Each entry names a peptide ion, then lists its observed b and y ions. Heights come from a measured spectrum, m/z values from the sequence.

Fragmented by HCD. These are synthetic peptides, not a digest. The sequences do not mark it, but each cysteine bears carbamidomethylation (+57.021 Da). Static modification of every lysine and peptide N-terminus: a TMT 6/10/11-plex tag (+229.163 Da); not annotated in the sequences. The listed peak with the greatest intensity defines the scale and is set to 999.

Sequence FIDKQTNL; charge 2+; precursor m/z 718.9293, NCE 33
377.24 <428> [b1],
481.81 <285> [b4++],
490.32 <285> [b2],
545.84 <428> [b5++],
596.36 <428> [b6++],
605.35 <999> [b3],
653.38 <714> [b7++],
832.51 <571> [y5],
947.54 <285> [y6],
1060.62 <285> [y7]

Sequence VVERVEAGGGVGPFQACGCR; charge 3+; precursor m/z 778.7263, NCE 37
175.12 <440> [y1],
329.24 <350> [b1],
335.15 <50> [y2],
357.23 <400> [b4++],
392.17 <270> [y3],
406.76 <50> [b5++],
428.31 <230> [b2],
471.28 <549> [b6++],
498.21 <150> [y8++],
506.80 <80> [b7++],
526.72 <150> [y9++],
535.31 <60> [b8++],
552.20 <330> [y4],
557.35 <210> [b3],
563.82 <140> [b9++],
592.34 <609> [b10++],
623.24 <539> [y5],
641.87 <370> [b11++],
670.38 <999> [b12++],
718.91 <120> [b13++],
751.30 <350> [y6],
792.44 <360> [b14++],
856.47 <450> [b15++],
889.41 <220> [y17++],
891.99 <120> [b16++],
898.37 <250> [y7],
953.94 <80> [y18++],
972.00 <60> [b17++],
995.42 <370> [y8],
1003.47 <240> [y19++],
1052.44 <659> [y9],
1080.53 <180> [b19++],
1126.64 <60> [b9],
1151.51 <50> [y10],
1183.66 <100> [b10],
1208.53 <70> [y11],
1265.55 <50> [y12],
1282.73 <60> [b11],
1322.57 <120> [y13],
1339.75 <60> [b12],
1393.61 <130> [y14]

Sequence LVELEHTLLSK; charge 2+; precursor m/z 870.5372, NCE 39
343.25 <829> [b1],
376.28 <430> [y1],
442.32 <579> [b2],
463.31 <779> [y2],
475.78 <80> [b6++],
526.30 <120> [b7++],
571.37 <999> [b3],
576.39 <549> [y3],
684.45 <549> [b4],
689.48 <480> [y4],
790.52 <579> [y5],
813.49 <939> [b5],
927.58 <529> [y6],
950.55 <390> [b6],
1051.60 <280> [b7],
1056.63 <240> [y7],
1164.68 <190> [b8],
1169.71 <160> [y8],
1277.77 <140> [b9],
1298.75 <150> [y9],
1397.82 <170> [y10]

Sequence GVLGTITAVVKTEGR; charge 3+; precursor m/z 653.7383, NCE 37
175.12 <999> [y1],
232.14 <624> [y2],
287.19 <175> [b1],
361.18 <50> [y3],
386.26 <475> [b2],
410.25 <75> [y5++],
459.78 <100> [y6++],
462.23 <150> [y4],
499.34 <275> [b3],
509.32 <275> [y7++],
556.37 <325> [b4],
595.36 <400> [y9++],
651.90 <175> [y10++],
657.41 <774> [b5],
702.42 <125> [y11++],
730.94 <425> [y12++],
749.49 <175> [b11++],
770.50 <225> [b6],
787.48 <400> [y13++],
800.02 <75> [b12++],
819.49 <250> [y5],
837.01 <75> [y14++],
864.54 <425> [b13++],
893.05 <599> [b14++],
918.56 <350> [y6],
942.58 <275> [b8],
1017.63 <200> [y7],
1041.65 <125> [b9],
1088.66 <200> [y8],
1189.71 <275> [y9],
1302.79 <100> [y10],
1460.86 <125> [y12]

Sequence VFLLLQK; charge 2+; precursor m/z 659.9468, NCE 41
329.24 <899> [b1],
376.28 <549> [y1],
476.31 <969> [b2],
504.33 <539> [y2],
589.39 <999> [b3],
617.42 <569> [y3],
702.48 <729> [b4],
730.50 <390> [y4],
815.56 <260> [b5],
843.59 <210> [y5],
943.62 <80> [b6],
990.65 <310> [y6]

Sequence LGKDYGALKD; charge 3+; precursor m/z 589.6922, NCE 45
343.25 <330> [b1],
379.27 <60> [b3++],
400.28 <160> [b2],
436.78 <999> [b4++],
491.30 <340> [y2],
518.32 <60> [b5++],
546.83 <310> [b6++],
582.34 <300> [b7++],
604.39 <220> [y3],
675.42 <160> [y4],
712.91 <80> [y9++],
732.45 <280> [y5],
872.56 <170> [b4],
895.51 <400> [y6],
1010.54 <190> [y7],
1092.65 <120> [b6],
1163.68 <120> [b7]

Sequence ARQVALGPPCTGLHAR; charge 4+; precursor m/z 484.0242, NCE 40
175.12 <220> [y1],
192.11 <40> [y3++],
246.16 <60> [y2],
277.16 <10> [y5++],
293.19 <30> [b3++],
301.21 <30> [b1],
342.72 <50> [b4++],
378.24 <210> [b5++],
383.21 <80> [y3],
434.78 <150> [b6++],
457.31 <20> [b2],
463.29 <999> [b7++],
496.30 <40> [y4],
511.82 <60> [b8++],
553.32 <110> [y5],
560.35 <10> [b9++],
585.37 <10> [b3],
654.37 <110> [y6],
684.44 <10> [b4],
719.40 <10> [b12++],
755.47 <40> [b5],
814.40 <50> [y7],
911.45 <50> [y8],
925.58 <40> [b7]

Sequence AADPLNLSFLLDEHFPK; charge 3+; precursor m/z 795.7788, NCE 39
301.21 <30> [b1],
372.24 <50> [b2],
376.28 <200> [y1],
379.23 <40> [y4++],
473.33 <999> [y2],
487.27 <490> [b3],
584.32 <110> [b4],
620.40 <220> [y3],
697.41 <160> [b5],
757.46 <70> [y4],
811.45 <250> [b6],
883.47 <30> [b14++],
886.50 <50> [y5],
924.54 <90> [b7],
1001.53 <60> [y6],
1011.57 <50> [b8],
1114.61 <70> [y7],
1158.64 <70> [b9],
1227.69 <30> [y8],
1271.72 <40> [b10],
1628.87 <30> [b13]

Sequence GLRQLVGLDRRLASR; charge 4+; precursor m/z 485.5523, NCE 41
175.12 <529> [y1],
253.50 <120> [y6+++],
262.15 <60> [y2],
278.69 <350> [b3++],
287.19 <120> [b1],
301.69 <380> [y5++],
333.19 <160> [y3],
342.72 <130> [b4++],
379.74 <809> [y6++],
399.26 <130> [b5++],
400.28 <230> [b2],
419.26 <30> [y11+++],
446.27 <400> [y4],
446.61 <30> [b10+++],
448.80 <90> [b6++],
477.31 <519> [b7++],
493.80 <20> [y8++],
522.31 <30> [y9++],
533.85 <170> [b8++],
556.38 <180> [b3],
560.02 <40> [b13+++],
589.03 <280> [b14+++],
591.36 <999> [b9++],
602.37 <120> [y5],
669.41 <40> [b10++],
953.61 <60> [b7]

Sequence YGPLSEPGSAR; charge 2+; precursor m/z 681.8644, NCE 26
175.12 <190> [y1],
246.16 <20> [y2],
393.23 <320> [b1],
450.26 <190> [b2],
487.26 <999> [y5],
616.30 <30> [y6],
703.34 <60> [y7],
747.42 <80> [b5],
876.47 <919> [b6],
913.47 <170> [y9],
970.50 <350> [y10],
1030.54 <30> [b8],
1117.57 <40> [b9],
1188.61 <100> [b10]

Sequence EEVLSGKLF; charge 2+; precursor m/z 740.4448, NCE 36
359.21 <490> [b1],
488.26 <999> [b2],
587.32 <739> [b3],
601.36 <899> [b7++],
636.43 <130> [y3],
657.91 <519> [b8++],
693.45 <350> [y4],
700.41 <579> [b4],
780.48 <609> [y5],
787.44 <290> [b5],
844.46 <130> [b6],
893.57 <450> [y6],
992.63 <250> [y7],
1121.68 <250> [y8]

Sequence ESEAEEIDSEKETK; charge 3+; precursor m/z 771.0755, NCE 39
359.21 <330> [b1],
376.28 <180> [y1],
446.24 <100> [b2],
477.32 <260> [y2],
482.32 <270> [y4++],
546.84 <60> [y5++],
575.29 <240> [b3],
590.35 <999> [y6++],
606.37 <150> [y3],
646.32 <130> [b4],
647.87 <90> [y7++],
704.41 <100> [y8++],
768.93 <110> [y9++],
775.37 <210> [b5],
833.45 <60> [y10++],
853.43 <50> [b11++],
868.97 <120> [y11++],
904.41 <240> [b6],
917.95 <50> [b12++],
933.49 <40> [y12++],
963.62 <40> [y4],
968.48 <40> [b13++],
977.01 <120> [y13++],
1017.49 <60> [b7],
1132.52 <250> [b8],
1179.70 <40> [y6],
1294.73 <30> [y7],
1348.60 <30> [b10],
1407.81 <20> [y8]